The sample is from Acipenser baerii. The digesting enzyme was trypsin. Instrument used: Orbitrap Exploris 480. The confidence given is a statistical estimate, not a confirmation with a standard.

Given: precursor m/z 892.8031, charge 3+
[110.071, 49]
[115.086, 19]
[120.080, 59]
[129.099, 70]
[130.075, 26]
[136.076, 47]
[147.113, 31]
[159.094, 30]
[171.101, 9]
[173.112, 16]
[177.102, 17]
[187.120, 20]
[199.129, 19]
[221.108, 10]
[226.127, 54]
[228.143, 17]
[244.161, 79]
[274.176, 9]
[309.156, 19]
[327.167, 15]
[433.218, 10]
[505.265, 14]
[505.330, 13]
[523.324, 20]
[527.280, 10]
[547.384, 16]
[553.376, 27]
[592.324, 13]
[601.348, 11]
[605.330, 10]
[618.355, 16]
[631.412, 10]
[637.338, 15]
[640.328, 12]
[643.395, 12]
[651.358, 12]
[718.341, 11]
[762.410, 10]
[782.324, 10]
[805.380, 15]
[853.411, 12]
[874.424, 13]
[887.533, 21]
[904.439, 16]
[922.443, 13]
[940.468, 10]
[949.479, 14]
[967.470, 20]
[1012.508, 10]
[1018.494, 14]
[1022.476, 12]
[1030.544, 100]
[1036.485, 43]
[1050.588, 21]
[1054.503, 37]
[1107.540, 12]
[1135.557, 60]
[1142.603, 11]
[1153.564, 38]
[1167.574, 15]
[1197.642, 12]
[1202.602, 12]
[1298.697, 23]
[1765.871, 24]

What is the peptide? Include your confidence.
ITWLHSDNSVPQTFYTTTNLIPK (prob. 0.90)

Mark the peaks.
244.161 (y2) | 1135.557 (b10-H2O) | 120.080 (imm. F) | 110.071 (imm. H) | 136.076 (imm. Y) | 1036.485 (b9-H2O) | 1153.564 (b10) | 1054.503 (b9) | 147.113 (y1) | 159.094 (imm. W) | 1298.697 (y11) | 887.533 (y8) | 1050.588 (y9) | 967.470 (b8) | 309.156 (int PQT-H2O) | 327.167 (int PQT) | 805.380 (b14-NH3^2) | 853.411 (b7) | 1197.642 (y10) | 651.358 (b5) | 762.410 (y13^2)

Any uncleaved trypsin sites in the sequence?
No.

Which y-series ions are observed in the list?
y1, y2, y8, y9, y10, y11 and y13.

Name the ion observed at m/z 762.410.
m/z 762.410: y13^2, the last 13 residues (PQTFYTTTNLIPK), charge 2+.

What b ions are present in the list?
b5, b7, b8, b9 and b10.